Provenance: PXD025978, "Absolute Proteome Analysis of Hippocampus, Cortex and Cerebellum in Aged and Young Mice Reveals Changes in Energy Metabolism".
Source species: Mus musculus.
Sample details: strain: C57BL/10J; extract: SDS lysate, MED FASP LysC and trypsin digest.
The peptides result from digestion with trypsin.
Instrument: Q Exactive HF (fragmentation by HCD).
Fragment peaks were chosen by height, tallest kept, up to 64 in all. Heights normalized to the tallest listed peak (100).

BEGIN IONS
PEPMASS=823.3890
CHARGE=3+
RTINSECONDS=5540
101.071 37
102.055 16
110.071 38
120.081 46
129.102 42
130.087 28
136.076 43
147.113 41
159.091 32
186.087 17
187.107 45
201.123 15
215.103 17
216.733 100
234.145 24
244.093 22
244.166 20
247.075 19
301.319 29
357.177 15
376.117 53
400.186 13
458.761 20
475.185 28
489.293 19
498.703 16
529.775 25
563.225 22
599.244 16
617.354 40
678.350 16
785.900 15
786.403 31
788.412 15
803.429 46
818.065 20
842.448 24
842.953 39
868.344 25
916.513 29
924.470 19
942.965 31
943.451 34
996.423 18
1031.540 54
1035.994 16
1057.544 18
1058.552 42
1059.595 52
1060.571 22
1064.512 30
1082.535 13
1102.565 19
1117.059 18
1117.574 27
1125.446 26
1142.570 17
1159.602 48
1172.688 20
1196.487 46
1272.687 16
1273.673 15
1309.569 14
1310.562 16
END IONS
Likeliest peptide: NCFRMTDQEAIQDLWQWRK (prob. 99%)
PTMs: none | Molecular formula: C108H162N32O31S2 | Mass error: -3.0 ppm | Backbone bonds with an ion: 11 of 18 | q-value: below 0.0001 | Protein: Nucleophosmin (Npm1, Q61937) | Position in protein: 272-290
Identified fragments:
y7 1031.540
y8 1159.602
y5 803.429
Imm-F 120.081
b10 1196.487
y1-H2O 129.102
y1 147.113
y4 617.354
Imm-Q 101.071
Imm-W 159.091
y5-NH3 786.403
y6 916.513
y1-NH3 130.087
b9 1125.446
b7 868.344
b9^2 563.225
y6^2 458.761
y3 489.293
y17-H2O^2 1117.059
y8-NH3 1142.570
b11 M+1 1310.562
y9 1272.687
b8^2 498.703
Imm-E 102.055
internal IQD 357.177
b11 1309.569